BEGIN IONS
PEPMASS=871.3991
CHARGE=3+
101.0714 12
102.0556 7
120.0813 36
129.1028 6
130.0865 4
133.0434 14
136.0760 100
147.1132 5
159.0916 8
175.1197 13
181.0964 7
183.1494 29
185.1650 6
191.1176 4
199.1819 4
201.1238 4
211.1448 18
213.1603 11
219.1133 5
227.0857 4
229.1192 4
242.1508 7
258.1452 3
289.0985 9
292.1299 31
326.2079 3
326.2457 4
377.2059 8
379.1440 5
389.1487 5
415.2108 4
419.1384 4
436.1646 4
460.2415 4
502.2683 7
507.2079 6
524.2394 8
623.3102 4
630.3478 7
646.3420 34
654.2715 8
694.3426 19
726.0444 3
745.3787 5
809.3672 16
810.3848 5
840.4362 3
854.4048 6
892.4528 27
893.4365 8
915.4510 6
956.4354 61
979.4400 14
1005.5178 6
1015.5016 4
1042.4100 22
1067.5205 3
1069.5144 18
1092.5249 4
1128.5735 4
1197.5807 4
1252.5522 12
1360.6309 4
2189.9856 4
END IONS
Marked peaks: 147.1132 (y1 +K); 377.2059 (y3 +TE); 524.2394 (y4 +M(ox)); 623.3102 (y5 +V); 694.3426 (y6 +A); 809.3672 (y7 +D); 956.4354 (y8 +F); 1069.5144 (y9 +I); 1197.5807 (y10 +Q); 1360.6309 (y11 +Y); 219.1133 (b2 +AF); 379.1440 (b3 +C(cam)); 507.2079 (b4 +Q); 654.2715 (b5 +F); 1042.4100 (b8 +C(cam)LD); 1252.5522 (b10 +PI); 129.1028 (y1-H2O); 130.0865 (y1-NH3); 258.1452 (y2-H2O); 460.2415 (y4-CH4SO); 630.3478 (y6-CH4SO); 745.3787 (y7-CH4SO); 191.1176 (a2); 183.1494 (int(PI-CO)); 201.1238 (int(LD-CO)); 211.1448 (int(PI)); 229.1192 (int(LD)); 242.1508 (int(QI)); 289.0985 (int(C(cam)Q)); 292.1299 (int(YQ)); 389.1487 (int(C(cam)LD)); 436.1646 (int(FC(cam)Q)); 502.2683 (int(PIYQ)); 101.0714 (immonium Q); 102.0556 (immonium E); 120.0813 (immonium F); 133.0434 (immonium C(cam)); 136.0760 (immonium Y)
Rank 1: AFC(cam)QFC(cam)LDPIYQIFDAVM(ox)TEK
How sure: very strong, 99%
Other possibilities: n/a
Modifications: carbamidomethylation on C3, carbamidomethylation on C6 and oxidation on M18; Formula: C118H174N26O35S3; Intensity explained: 73%; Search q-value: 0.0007; Protein: Elongation factor 2 (Tb10.70.2650, Q38BE4); Protein positions: 270-290; Measured neutral mass: 2611.175 Da; Order taken from the database: A1-F2, C6-D8, P9-I10, T19-E20

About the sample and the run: The material is from Trypanosoma brucei. Sample conditions: material: cells; time: bloodstream form. Proteins were digested with trypsin. What were the spectra measured on? Q Exactive. Peaks come from MaxQuant's processed lists, in which most multiply charged fragments are given as 1+.